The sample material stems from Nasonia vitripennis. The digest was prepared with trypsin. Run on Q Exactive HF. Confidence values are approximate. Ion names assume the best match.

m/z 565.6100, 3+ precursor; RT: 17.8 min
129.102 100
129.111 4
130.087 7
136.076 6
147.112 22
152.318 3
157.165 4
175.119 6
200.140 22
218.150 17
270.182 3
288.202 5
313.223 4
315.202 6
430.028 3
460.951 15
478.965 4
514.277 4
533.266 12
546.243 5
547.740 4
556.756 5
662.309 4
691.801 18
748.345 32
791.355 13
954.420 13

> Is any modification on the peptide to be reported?
No, there is none to report.

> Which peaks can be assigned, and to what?
y1 +K	147.112
y2 +A	218.150
y6	662.309
y7 +E	791.355
y8 +Y	954.420
y9(2+) +H	546.243
y12(2+) +GAY	691.801
y13(2+) +L	748.345
b2 +AK	200.140
b3 +L	313.223
y1-H2O	129.102
y1-NH3	130.087
imm. Y	136.076

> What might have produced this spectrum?
AKLGAYHYENQSDAK - secure, 99%

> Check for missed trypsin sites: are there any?
The enzyme failed to cut after K2, giving a count of 1.

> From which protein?
glutathione transferase (100115049, A0A7M6US12), residues 100 to 114.

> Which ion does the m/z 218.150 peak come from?
m/z 218.150 is labelled y2, which refers to the last 2 residues (AK), charge 1+.

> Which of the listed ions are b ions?
b2 and b3.